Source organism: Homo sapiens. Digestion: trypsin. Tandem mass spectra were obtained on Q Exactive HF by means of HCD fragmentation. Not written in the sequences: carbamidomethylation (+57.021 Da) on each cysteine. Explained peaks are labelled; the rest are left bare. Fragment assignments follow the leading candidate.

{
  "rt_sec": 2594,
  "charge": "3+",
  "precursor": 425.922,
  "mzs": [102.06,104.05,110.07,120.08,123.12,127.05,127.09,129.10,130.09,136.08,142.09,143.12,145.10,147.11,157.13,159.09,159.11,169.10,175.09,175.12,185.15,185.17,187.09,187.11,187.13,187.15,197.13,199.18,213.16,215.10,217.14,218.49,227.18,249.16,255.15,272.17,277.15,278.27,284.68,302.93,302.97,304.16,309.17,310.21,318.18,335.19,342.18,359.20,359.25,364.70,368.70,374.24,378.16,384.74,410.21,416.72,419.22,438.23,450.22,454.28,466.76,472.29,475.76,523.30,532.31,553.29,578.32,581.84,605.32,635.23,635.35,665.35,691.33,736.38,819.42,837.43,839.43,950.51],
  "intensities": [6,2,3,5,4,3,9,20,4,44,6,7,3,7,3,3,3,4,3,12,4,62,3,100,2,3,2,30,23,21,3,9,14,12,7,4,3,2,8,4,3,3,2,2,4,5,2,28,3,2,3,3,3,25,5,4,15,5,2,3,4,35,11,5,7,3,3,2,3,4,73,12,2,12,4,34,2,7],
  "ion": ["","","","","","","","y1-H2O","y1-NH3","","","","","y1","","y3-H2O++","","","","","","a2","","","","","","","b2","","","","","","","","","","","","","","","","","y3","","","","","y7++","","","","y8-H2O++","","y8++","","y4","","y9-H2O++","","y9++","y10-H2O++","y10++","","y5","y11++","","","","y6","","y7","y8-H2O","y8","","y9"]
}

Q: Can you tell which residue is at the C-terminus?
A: Lysine, K.

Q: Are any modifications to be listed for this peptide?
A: None.

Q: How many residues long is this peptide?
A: 12 residues long.

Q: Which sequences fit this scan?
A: LVLLTASKDSTK
Confidence in the match: 99%
Close rivals: none in contention

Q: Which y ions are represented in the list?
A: y1, y3, y4, y5, y6, y7, y8, y9, y10 and y11.

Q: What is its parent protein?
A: FLYWCH family member 2 (FLYWCH2, Q96CP2), residues 42 to 53.